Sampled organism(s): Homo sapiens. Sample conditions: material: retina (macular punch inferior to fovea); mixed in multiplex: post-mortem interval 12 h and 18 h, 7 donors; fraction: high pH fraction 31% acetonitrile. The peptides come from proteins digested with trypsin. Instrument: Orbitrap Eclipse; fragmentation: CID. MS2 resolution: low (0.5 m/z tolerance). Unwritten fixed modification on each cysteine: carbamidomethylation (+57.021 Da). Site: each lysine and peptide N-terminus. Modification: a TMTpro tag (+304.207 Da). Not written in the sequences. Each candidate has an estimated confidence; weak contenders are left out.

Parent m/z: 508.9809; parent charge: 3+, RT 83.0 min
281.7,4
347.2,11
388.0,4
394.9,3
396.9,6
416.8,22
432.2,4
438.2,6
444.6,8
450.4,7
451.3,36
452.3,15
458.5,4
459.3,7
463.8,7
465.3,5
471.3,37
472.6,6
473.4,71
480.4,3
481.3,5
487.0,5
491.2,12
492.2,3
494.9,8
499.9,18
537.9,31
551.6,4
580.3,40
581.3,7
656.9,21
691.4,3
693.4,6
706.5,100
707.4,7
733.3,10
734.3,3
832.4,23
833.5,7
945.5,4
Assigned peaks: 451.3 y1, 580.3 y2, 693.4 y3, 347.2 y3(2+), 396.9 y4(2+), 491.2 b1, 733.3 b3, 832.4 b4, 416.8 b4(2+), 945.5 b5, 473.4 b5(2+), 537.9 b6(2+), 452.3 y1 M+1, 492.2 b1 M+1, 581.3 y2 M+1, 734.3 b3 M+1, 833.5 b4 M+1
ID: WLEVLEK
Confidence: 0.85
Other possibilities: PTVMVLEK [0.05]; LWDLLEK [0.05]
More than one sequence is compatible with the scan.
Formula: C60[13C]14H119N11[15N]4O18
Calculated mass: 1523.9209 Da
Precursor mass error: +0.0 ppm
Matched intensity: 52%
Bonds covered: 5 of 6
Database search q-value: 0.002
Protein: Golgi-associated PDZ and coiled-coil motif-containing protein (GOPC, Q9HD26)